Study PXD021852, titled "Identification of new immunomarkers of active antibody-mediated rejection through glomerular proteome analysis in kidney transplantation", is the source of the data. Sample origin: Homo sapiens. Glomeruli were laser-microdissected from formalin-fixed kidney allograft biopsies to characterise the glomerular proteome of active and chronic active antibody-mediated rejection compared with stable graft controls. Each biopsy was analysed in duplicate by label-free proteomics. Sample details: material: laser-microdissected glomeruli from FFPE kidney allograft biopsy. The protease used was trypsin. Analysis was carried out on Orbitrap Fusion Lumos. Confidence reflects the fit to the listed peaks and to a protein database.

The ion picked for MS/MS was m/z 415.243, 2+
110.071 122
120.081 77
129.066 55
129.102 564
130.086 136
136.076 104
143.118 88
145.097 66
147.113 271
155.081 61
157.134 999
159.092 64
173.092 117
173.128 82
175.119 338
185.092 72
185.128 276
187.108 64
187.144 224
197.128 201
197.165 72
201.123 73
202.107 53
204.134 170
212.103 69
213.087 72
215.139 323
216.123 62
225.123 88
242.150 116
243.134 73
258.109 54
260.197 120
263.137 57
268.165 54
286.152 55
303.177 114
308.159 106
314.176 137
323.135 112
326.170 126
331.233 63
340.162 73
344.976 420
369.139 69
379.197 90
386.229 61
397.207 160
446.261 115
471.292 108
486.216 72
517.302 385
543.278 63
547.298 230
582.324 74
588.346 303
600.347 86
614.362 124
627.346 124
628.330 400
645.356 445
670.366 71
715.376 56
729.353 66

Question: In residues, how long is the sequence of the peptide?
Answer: Residues: 8.

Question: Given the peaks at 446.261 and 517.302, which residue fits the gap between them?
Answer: The gap equals 71.041 and corresponds to alanine (A), which has a residue mass of 71.037.

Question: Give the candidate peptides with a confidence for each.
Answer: ALQAS[Formyl]ALK [highly likely]

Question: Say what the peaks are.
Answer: 157.134 -> a2 | 129.102 -> y1-H2O | 645.356 -> y6 | 628.330 -> y6-NH3 | 517.302 -> y5 | 185.128 -> b2 | 147.113 -> y1 | 314.176 -> y6-H2O++ | 130.086 -> y1-NH3 | 627.346 -> y6-H2O | 260.197 -> y2 | 446.261 -> y4 | 331.233 -> y3 | 258.109 -> int AS[Formyl]A

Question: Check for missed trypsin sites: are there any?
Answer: The peptide contains none.

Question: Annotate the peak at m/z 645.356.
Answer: The ion observed at m/z 645.356 is y6. It represents the last 6 residues (QASALK), charge 1+.

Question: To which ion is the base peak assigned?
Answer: m/z 157.134 is labelled a2, which refers to the first 2 residues (AL), charge 1+, minus CO.

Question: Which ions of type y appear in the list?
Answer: y1, y2, y3, y4, y5 and y6.